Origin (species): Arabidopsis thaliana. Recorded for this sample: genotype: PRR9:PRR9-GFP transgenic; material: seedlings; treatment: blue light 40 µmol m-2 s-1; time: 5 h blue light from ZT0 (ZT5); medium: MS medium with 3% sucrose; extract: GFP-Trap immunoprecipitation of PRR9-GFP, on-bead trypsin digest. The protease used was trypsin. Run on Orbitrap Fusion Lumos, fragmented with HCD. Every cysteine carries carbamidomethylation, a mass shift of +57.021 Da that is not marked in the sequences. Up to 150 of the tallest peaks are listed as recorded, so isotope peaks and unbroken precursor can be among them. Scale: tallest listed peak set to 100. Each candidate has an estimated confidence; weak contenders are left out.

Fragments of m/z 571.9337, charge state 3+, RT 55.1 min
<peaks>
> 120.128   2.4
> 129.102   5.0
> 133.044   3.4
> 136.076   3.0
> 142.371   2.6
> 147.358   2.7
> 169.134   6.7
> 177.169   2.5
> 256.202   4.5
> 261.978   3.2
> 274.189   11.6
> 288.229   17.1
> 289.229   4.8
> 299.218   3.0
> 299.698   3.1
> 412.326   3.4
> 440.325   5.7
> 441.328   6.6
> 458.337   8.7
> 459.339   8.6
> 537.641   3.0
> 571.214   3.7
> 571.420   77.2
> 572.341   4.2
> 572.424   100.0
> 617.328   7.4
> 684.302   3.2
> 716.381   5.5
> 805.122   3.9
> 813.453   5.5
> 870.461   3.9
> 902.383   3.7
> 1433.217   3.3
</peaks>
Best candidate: SDHSGSLCGPVIDDVR, probability 90%
Modifications: only the fixed ones; Formula: C69H112N22O27S; Precursor mass error: +0.3 ppm; Backbone bonds with an ion: 6 of 15; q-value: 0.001; Precursor neutral mass: 1712.779 Da
Marked peaks:
133.044	C(cam) immonium
274.189	y2
617.328	y5
684.302	b7
716.381	y6
813.453	y7
870.461	y8